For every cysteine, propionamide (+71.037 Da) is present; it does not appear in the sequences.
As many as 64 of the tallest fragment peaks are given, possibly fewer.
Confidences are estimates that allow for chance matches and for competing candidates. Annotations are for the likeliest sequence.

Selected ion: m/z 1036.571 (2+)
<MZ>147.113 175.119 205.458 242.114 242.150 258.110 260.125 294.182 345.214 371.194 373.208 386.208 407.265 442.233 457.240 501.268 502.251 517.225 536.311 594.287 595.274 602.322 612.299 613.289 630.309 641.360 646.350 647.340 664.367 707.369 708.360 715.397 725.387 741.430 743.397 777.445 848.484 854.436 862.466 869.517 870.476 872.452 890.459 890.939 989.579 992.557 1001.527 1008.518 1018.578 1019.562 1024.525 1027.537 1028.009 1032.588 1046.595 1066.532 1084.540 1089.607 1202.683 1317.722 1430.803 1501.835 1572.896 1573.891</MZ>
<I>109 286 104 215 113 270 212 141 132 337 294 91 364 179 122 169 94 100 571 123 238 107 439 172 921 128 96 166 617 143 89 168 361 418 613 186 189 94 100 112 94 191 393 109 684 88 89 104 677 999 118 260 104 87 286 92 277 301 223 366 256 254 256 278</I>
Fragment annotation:
- y1+, 175.119
- y7+, 741.430
- y8+, 869.517
- y9+, 1032.588
- y10+, 1089.607
- y11+, 1202.683
- y12+, 1317.722
- y13+, 1430.803
- y14+, 1501.835
- y15+, 1572.896
- b7+, 641.360
- y10-H2O++, 536.311
- internal VAA, 242.150
- internal AALD, 371.194
- y15+ M+1, 1573.891
Ranked matches:
* IASQVAALDLGYKPGVEAIR selected as M+1 | fair, 80%
* IASQ[Deamidated]VAALDLGYKPGVEAIR | speculative, 10%
A deamidated peptide is hard to tell from a heavier isotope of the unmodified one.
Protein: NADH-ubiquinone oxidoreductase 75 kDa subunit, mitochondrial (NDUFS1, P28331) | Taxon: Homo sapiens

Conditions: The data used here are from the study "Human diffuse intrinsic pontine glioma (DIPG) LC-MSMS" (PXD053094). Organism(s): Homo sapiens. Proteolytic enzyme: trypsin. Setup: Q Exactive HF, HCD.